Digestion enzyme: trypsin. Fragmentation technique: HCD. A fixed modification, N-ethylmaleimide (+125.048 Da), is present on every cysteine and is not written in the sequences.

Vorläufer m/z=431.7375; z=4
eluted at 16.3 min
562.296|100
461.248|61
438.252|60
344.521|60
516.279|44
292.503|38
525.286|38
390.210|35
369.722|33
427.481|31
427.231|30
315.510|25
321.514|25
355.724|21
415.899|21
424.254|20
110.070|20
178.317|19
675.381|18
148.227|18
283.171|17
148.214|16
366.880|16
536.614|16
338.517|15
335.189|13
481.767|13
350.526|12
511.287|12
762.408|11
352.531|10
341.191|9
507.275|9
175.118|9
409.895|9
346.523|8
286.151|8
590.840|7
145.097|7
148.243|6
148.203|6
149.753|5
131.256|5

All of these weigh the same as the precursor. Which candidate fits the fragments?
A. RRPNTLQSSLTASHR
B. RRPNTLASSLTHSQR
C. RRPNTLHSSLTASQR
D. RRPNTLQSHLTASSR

Answer C: RRPNTLHSSLTASQR. b and y ions that find a matching peak: 3 for A, 3 for B, 13 for C and 2 for D.

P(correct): 99%
Ions assigned: 175.118 y1, 390.210 y3, 461.248 y4, 562.296 y5, 675.381 y6, 762.408 y7, 369.722 b6++, 438.252 b7++, 292.503 b7+++, 481.767 b8++, 321.514 b8+++, 525.286 b9++, 350.526 b9+++, 286.151 y2-NH3, 507.275 b4-NH3, 516.279 b9-H2O++, 427.231 precursor-H2O++++, 427.481 precursor-NH3++++, 110.070 H immonium